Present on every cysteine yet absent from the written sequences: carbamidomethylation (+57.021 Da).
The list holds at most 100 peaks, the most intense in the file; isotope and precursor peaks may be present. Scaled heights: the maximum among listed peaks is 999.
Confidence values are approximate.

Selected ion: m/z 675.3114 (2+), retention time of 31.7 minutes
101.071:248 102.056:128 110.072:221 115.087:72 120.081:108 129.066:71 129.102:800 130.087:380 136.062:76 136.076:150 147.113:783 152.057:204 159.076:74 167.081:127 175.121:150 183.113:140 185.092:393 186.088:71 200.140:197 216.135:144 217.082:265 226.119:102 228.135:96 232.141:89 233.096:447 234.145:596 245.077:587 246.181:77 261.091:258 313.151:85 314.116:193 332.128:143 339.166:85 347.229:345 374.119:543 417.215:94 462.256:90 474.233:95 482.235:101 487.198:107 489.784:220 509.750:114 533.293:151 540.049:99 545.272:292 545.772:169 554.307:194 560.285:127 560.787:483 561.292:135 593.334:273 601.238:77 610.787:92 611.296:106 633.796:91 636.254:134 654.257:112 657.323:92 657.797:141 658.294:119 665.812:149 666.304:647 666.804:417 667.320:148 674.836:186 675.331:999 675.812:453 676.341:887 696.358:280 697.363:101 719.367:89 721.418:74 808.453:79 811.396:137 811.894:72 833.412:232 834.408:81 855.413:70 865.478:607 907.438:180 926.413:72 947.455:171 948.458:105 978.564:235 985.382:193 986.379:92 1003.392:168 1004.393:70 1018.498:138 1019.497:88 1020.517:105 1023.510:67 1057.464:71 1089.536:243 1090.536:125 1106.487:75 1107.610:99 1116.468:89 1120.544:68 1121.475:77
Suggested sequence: EMAANHYADLSK (prob. 99%)
Theoretical neutral mass: 1348.6082 Da
Error: +0.1 ppm
Bonds covered: 11 of 11
Organism: Ectocarpus siliculosus
Order not shown by the fragments: none
Interpreted peaks:
y1	147.113
y2	234.145
y3	347.229
y4	462.256
y5	533.293
y6	696.358
y7	833.412
y7(2+)	417.215
y8	947.455
y8(2+)	474.233
y9	1018.498
y9(2+)	509.750
y10	1089.536
y10(2+)	545.272
y11(2+)	610.787
b2	261.091
b3	332.128
b6	654.257
b9	1003.392
b10	1116.468
y1-18	129.102
y1-17	130.087
y2-18	216.135
b3-18	314.116
b6-18	636.254
b9-18	985.382
a1	102.056
a2	233.096
p-18(2+)	666.304
internal AN	186.088
internal HYAD	487.198
imm. H	110.072
imm. Y	136.076
y10(2+) 13C	545.772
p-18(2+) 13C	666.804
y6 13C	697.363
y7 13C	834.408
y8 13C	948.458
b9-18 13C	986.379
b9 13C	1004.393
y9 13C	1019.497
y10 13C	1090.536

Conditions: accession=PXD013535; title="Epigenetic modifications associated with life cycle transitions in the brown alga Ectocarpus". Derived from Ectocarpus siliculosus. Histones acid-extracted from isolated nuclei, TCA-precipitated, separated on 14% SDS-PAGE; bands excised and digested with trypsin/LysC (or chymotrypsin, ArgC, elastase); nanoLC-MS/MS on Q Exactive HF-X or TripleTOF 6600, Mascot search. The sample: strain: Ec32; material: histones from isolated nuclei; extract: acid-extracted histones, SDS-PAGE gel band, protease digest. Digestion: trypsin. The fragmentation method was HCD, and the measurements were made on Q Exactive HF-X.